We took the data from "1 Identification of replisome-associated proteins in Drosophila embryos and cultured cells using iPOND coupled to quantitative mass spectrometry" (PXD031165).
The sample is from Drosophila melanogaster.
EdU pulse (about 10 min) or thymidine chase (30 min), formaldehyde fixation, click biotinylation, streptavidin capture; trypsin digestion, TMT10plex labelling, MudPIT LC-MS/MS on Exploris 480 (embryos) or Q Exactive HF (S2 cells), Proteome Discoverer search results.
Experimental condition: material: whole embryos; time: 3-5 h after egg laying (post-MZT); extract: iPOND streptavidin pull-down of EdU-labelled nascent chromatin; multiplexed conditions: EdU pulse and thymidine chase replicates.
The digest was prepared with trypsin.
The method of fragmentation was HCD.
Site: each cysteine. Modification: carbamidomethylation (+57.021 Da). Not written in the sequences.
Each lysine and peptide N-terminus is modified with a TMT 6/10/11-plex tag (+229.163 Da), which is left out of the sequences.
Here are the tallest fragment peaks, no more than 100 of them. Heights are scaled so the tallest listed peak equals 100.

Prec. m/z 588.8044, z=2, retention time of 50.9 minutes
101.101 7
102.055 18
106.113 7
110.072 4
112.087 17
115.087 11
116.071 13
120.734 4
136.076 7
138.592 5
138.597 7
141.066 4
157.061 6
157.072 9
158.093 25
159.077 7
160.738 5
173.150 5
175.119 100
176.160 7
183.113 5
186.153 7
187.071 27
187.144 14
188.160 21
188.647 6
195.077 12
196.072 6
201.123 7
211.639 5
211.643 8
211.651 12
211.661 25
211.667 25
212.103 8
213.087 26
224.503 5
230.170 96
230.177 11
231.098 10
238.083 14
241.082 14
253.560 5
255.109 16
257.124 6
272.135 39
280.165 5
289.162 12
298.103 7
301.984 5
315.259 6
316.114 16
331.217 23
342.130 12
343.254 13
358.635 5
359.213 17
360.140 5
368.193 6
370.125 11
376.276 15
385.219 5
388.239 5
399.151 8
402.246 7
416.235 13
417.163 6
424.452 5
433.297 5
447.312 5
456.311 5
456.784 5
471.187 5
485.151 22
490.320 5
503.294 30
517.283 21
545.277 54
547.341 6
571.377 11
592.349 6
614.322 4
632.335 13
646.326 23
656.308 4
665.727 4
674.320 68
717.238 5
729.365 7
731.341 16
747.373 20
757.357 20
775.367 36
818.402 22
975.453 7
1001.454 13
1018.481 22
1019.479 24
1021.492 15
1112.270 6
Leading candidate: EGEETINR
Chance of being right: 99%
Formula: C45[13C]4H82N13[15N]O19; Theoretical neutral mass: 1175.5985 Da; Mass error: -3.6 ppm; Matched intensity: 52%; Protein match: E3 ubiquitin-protein ligase hyd (hyd, P51592); Position in protein: 2676-2683; Taxon: Drosophila melanogaster; Stretches of unproven order: none
Fragment ions:
mz,ion
102.055,imm E
112.087,imm R-NH3
158.093,y1-NH3
175.119,y1
230.170,cleaved tag
272.135,y2-NH3
289.162,y2
298.103,internal GEE-H2O
316.114,internal GEE
331.217,a1
342.130,internal EET-H2O
359.213,b1
360.140,internal EET
385.219,y3-NH3
388.239,a2
402.246,y3
416.235,b2
417.163,internal GEET
503.294,y4
517.283,a3
545.277,b3
614.322,y5-H2O
632.335,y5
646.326,a4
656.308,b4-H2O
674.320,b4
747.373,a5
757.357,b5-H2O
775.367,b5
818.402,y7